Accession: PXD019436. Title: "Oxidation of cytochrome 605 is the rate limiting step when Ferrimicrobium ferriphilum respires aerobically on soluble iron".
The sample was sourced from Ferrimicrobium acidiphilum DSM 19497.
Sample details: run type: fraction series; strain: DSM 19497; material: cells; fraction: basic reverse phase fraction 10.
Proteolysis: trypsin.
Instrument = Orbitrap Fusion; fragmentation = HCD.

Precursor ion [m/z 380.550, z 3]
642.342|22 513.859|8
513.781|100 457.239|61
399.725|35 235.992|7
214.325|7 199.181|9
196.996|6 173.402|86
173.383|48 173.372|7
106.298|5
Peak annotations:
199.181,a2+
399.725,y6++
457.239,y7++
513.781,y8++
642.342,y5+
Call: LIDRPLRPC[+57.0215]
Match confidence: 99%
Calculated mass: 1138.6281 Da
Bond coverage: 4 of 8
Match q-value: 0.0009
Protein match: Polyribonucleotide nucleotidyltransferase (pnp, A0A0D8FYI0)
Protein's organism: Ferrimicrobium acidiphilum
Neutral mass: 1138.628 Da
Peptide ends: one end was not made by the enzyme